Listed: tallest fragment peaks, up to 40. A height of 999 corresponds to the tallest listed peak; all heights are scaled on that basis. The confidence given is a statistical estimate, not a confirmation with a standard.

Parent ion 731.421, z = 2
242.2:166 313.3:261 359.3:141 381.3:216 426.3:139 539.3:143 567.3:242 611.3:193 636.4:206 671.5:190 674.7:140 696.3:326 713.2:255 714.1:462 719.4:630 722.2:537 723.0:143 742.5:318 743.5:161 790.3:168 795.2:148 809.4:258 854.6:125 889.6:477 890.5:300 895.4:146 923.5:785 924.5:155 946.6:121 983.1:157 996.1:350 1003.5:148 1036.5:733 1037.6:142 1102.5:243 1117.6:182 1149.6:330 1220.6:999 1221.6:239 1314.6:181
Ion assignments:
381.3 y3
567.3 y5
696.3 y6
809.4 y7
923.5 y8
1036.5 y9
1149.6 y10
1220.6 y11
242.2 b2
313.3 b3
426.3 b4
539.3 b5
895.4 b8
636.4 b6-NH3
722.2 parent-H2O++
924.5 y8 isotope
1037.6 y9 isotope
1221.6 y11 isotope
Leading candidate: LQALLNLESVFSK
Reliability: secure
PTMs: none
Formula: C67H112N16O20
Calculated monoisotopic mass: 1460.8239 Da
Matched intensity: 54%
Bonds covered: 8 of 12
Precursor neutral mass: 1460.827 Da
Order not shown by the fragments: L1-Q2, S9-V10, F11-K13

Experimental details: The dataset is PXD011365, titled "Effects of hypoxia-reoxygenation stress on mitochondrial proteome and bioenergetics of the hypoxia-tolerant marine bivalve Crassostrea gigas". Origin (species): Magallana gigas. Conditions of this sample: material: gill mitochondria; extract: phosphoprotein-enriched mitochondrial proteins. enzyme=trypsin. Fragment masses are of low resolution, good to about 0.5 m/z.